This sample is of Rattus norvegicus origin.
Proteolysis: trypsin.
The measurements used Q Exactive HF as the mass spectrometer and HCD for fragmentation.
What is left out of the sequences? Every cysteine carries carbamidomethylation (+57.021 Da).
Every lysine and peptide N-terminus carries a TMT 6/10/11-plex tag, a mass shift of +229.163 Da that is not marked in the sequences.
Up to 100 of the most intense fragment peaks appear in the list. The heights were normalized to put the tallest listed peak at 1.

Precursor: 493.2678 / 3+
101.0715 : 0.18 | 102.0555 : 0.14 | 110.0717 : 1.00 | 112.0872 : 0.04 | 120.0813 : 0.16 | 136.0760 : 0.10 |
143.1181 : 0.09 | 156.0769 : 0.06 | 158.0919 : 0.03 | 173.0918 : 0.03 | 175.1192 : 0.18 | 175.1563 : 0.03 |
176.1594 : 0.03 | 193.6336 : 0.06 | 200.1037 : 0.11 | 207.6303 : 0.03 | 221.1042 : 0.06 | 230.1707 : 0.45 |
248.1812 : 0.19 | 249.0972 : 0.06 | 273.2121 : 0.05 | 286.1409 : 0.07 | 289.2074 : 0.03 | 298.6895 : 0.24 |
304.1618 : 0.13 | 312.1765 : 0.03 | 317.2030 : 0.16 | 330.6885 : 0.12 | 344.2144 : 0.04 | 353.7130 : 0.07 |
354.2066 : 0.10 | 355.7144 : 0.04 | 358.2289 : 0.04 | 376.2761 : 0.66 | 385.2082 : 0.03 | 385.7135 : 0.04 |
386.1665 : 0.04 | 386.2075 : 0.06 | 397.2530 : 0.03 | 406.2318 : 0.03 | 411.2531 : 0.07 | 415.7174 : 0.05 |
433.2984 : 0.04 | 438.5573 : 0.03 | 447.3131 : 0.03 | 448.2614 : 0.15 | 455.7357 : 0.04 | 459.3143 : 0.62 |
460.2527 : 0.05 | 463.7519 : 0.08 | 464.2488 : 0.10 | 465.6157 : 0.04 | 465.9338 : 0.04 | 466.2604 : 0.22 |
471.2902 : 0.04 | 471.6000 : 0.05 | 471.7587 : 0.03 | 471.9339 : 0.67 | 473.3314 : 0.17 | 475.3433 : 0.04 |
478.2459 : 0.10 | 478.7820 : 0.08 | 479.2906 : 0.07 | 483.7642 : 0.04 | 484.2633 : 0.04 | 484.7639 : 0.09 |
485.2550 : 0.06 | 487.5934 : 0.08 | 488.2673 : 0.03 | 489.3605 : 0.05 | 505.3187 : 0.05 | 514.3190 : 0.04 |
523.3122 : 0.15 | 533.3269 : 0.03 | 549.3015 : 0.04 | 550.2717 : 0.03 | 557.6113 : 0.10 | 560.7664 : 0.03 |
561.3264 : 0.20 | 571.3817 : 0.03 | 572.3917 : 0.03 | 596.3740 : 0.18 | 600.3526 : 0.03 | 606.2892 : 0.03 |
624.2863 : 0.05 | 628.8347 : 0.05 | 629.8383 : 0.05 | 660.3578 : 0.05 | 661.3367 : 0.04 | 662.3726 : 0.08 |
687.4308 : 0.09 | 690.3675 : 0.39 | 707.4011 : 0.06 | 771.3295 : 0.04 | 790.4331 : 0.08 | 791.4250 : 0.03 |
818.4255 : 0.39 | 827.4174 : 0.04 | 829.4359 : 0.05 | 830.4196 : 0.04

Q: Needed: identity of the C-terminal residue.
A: Residue: lysine (K).

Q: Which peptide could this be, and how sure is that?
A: SPFEQHM(ox)K
Match confidence: secure, 99%

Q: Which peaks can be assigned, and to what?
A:
101.0715,imm Q
102.0555,imm E
110.0717,imm H
120.0813,imm F
230.1707,whole tag
289.2074,a1
298.6895,y3-64^2
317.2030,b1
330.6885,y3^2
376.2761,y1
386.2075,y4-17^2
459.3143,y2-64
471.9339,parent-64^3
478.2459,b6^2
487.5934,parent-17^3
523.3122,y2
533.3269,a3
561.3264,b3
596.3740,y3-64
662.3726,a4
690.3675,b4
790.4331,a5
818.4255,b5

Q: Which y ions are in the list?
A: y1, y2 and y3.

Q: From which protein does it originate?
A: FAM3 metabolism regulating signaling molecule A (Fam3a, A0A0G2JYZ3), residues 219 to 226.

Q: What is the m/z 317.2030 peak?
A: m/z 317.2030 corresponds to b1, i.e. the first residue (S), charge 1+.